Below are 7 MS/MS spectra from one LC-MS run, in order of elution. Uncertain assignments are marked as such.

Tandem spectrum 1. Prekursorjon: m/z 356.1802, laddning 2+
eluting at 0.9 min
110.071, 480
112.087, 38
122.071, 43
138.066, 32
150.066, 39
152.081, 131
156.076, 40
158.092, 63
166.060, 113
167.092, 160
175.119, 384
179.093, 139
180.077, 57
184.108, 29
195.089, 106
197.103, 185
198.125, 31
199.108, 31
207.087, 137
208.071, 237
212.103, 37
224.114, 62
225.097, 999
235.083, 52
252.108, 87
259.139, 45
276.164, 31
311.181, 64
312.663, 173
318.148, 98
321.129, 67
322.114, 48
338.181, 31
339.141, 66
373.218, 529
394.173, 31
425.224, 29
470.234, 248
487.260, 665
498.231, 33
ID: not identified

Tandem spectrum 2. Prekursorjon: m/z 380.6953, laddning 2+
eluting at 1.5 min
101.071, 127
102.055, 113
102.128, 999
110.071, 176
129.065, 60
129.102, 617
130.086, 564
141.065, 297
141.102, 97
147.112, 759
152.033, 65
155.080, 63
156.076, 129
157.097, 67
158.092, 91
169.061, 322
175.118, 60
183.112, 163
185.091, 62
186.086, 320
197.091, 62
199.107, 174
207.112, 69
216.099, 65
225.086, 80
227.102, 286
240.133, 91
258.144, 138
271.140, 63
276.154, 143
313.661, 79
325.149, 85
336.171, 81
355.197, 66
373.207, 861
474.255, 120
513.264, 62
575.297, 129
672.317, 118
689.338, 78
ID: ANTTPEK
Confidence: near certain, 98%
Precursor error: -0.3 ppm | Intensity explained: 63% | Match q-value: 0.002 | Order not shown by the fragments: none
Fragment annotation:
- 147.11: y1
- 276.15: y2
- 373.21: y3
- 474.26: y4
- 575.30: y5
- 689.34: y6
- 186.09: b2
- 129.10: y1-H2O
- 130.09: y1-NH3
- 258.14: y2-H2O
- 355.20: y3-H2O
- 672.32: y6-NH3
- 336.17: y6-H2O^2
- 169.06: b2-NH3
- 158.09: a2
- 199.11: TP internal
- 216.10: NT internal
- 227.10: PE internal
- 102.06: E immonium

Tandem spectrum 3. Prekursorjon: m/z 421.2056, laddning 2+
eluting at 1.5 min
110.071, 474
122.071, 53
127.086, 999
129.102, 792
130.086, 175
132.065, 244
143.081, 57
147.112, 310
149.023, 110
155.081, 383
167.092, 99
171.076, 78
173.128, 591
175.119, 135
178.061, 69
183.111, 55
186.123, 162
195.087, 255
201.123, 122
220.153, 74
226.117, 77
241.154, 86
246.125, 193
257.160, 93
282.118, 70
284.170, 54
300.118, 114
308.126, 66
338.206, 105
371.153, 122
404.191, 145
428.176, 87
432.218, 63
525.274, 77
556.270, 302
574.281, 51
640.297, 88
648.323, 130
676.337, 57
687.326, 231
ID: none found

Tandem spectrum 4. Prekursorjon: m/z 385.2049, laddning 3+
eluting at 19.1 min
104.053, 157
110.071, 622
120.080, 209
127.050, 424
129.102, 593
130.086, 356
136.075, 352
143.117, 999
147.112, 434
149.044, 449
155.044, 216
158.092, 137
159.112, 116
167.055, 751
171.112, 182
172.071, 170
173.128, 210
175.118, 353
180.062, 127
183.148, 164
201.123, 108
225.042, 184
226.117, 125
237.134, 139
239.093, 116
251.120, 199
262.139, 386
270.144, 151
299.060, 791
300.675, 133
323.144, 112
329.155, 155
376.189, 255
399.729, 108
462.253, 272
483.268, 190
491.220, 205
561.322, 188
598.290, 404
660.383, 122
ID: GNGQHVVSLDK
Confidence: very likely, 95%
Precursor error: +3.6 ppm | Intensity explained: 30% | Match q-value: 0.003 | Order not shown by the fragments: G1-N2, G3-V6, S8-L9
Fragment annotation:
- 147.11: y1
- 262.14: y2
- 462.25: y4
- 561.32: y5
- 172.07: b2
- 129.10: y1-H2O
- 130.09: y1-NH3
- 155.04: b2-NH3
- 239.09: b5-NH3^2
- 323.14: GQH internal
- 110.07: H immonium

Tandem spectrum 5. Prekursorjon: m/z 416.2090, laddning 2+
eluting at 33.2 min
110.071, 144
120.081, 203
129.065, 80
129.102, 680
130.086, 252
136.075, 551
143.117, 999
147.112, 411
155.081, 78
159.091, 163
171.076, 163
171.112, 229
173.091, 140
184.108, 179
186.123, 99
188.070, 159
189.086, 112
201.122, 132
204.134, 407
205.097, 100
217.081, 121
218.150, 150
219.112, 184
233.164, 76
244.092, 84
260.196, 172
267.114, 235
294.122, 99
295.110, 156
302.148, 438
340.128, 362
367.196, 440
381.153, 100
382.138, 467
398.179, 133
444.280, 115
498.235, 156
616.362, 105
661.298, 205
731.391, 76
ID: AVYMYGK
Confidence: very likely, 95%
Precursor error: +4.5 ppm | Intensity explained: 48% | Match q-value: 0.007 | Order not shown by the fragments: A1-V2
Fragment annotation:
- 147.11: y1
- 204.13: y2
- 367.20: y3
- 498.24: y4
- 661.30: y5
- 171.11: b2
- 129.10: y1-H2O
- 130.09: y1-NH3
- 186.12: y2-H2O
- 143.12: a2
- 136.08: Y immonium

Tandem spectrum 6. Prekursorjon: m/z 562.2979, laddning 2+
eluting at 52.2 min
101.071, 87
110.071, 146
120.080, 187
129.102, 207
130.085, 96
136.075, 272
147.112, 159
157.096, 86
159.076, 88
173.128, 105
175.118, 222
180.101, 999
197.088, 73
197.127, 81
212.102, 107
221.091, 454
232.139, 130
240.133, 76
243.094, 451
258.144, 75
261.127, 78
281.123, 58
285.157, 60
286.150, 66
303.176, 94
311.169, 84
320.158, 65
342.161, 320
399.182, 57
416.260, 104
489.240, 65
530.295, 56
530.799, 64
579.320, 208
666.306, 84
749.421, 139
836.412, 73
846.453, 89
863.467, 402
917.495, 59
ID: LM[Oxidation]NGLYIQR
Confidence: near certain, 98%
Precursor error: -3.8 ppm | Intensity explained: 32% | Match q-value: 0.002 | Order not shown by the fragments: L1-M2, G4-L5
Fragment annotation:
- 175.12: y1
- 303.18: y2
- 416.26: y3
- 579.32: y4
- 749.42: y6
- 863.47: y7
- 261.13: b2
- 286.15: y2-NH3
- 846.45: y7-NH3
- 197.13: b2-CH4SO
- 311.17: b3-CH4SO
- 530.30: prec-CH4SO^2
- 101.07: Q immonium
- 136.08: Y immonium
- 530.80: prec-CH4SO^2+i

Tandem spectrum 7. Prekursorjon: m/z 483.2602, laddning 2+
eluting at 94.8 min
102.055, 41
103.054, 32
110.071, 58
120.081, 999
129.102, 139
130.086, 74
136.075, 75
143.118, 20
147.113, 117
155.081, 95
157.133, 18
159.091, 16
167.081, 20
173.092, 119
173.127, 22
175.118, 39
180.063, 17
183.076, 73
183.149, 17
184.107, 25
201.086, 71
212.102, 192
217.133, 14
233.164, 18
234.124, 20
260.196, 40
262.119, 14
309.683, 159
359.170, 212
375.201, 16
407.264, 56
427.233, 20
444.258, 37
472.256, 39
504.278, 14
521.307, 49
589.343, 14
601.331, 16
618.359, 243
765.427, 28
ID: EAFPNFLK
Confidence: near certain, 98%
Precursor error: +4.2 ppm | Intensity explained: 84% | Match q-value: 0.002 | Order not shown by the fragments: E1-A2
Fragment annotation:
- 147.11: y1
- 260.20: y2
- 407.26: y3
- 521.31: y4
- 618.36: y5
- 309.68: y5^2
- 765.43: y6
- 201.09: b2
- 129.10: y1-H2O
- 130.09: y1-NH3
- 504.28: y4-NH3
- 601.33: y5-NH3
- 183.08: b2-H2O
- 102.06: a1
- 173.09: a2
- 184.11: PN-CO internal
- 212.10: PN internal
- 234.12: NF-CO internal
- 262.12: NF internal
- 359.17: FPN internal
- 375.20: NFL internal
- 472.26: PNFL internal
- 120.08: F immonium

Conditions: The digesting enzyme was trypsin. Recorded with HCD fragmentation (instrument: Q Exactive).